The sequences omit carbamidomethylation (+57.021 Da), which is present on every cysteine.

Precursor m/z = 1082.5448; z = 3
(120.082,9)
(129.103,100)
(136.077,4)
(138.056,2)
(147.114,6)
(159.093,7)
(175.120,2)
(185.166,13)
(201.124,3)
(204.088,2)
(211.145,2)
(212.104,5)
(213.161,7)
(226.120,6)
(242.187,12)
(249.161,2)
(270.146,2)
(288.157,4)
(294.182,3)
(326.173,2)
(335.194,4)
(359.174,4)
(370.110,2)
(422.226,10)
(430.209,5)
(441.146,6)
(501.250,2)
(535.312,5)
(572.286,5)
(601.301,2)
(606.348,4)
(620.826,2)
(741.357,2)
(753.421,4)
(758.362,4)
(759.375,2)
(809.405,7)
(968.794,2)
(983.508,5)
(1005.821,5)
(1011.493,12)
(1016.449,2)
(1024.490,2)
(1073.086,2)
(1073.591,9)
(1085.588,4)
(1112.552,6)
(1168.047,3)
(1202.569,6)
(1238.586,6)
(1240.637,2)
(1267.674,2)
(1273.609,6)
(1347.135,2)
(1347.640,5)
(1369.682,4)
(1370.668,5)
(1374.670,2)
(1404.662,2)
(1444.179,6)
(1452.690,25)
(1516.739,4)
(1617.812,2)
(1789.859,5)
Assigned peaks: {"y1 +K": 147.11, "y3 +ST": 335.19, "y4 +S": 422.23, "y5 +L": 535.31, "y6 +A": 606.35, "y7 +F": 753.42, "y9 +ET": 983.51, "y10 +E": 1112.55, "y11 +K": 1240.64, "y11²⁺": 620.83, "y12 +E": 1369.68, "y14 +TF": 1617.81, "y14²⁺": 809.41, "y16 +GD": 1789.86, "y21²⁺": 1202.57, "y23²⁺ +AA": 1273.61, "y24²⁺ +F": 1347.14, "y26²⁺ +PN": 1452.69, "y26³⁺": 968.79, "y27³⁺ +K": 1011.49, "b2 +VL": 213.16, "y1-H2O": 129.10, "y3-H2O²⁺": 159.09, "y26-NH3²⁺": 1444.18, "b4-NH3²⁺": 211.15, "a2": 185.17, "internal LSS-H2O": 270.15, "internal LSS": 288.16, "internal PNF": 359.17, "internal PNFA": 430.21, "internal PNFAA": 501.25, "internal PNFAAA": 572.29, "Imm-F": 120.08, "y24²⁺ M+1": 1347.64}
Candidates, best first:
1. VLKPNFAAAWEEVGDTFEKEETFALSSTK at M+1 | fairly high
PTMs: none | Formula: C148H222N34O48 | Calculated mass: 3243.5976 Da | Share of listed intensity explained: 72% | Organism: Homo sapiens | Neutral mass: 3244.613 Da (M+1 peak)

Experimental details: Sample source (organism): Homo sapiens. Triton X-100/TBS protein extraction, ProteoMiner low-abundance protein enrichment, tryptic digestion, peptide fractionation; LC-MS/MS on Q Exactive HF with PRM verification. Experimental condition: material: bladder tissue; method: LC-MS/MS, Q Exactive HF. Peptides were generated by digestion with trypsin. Fragmentation | HCD.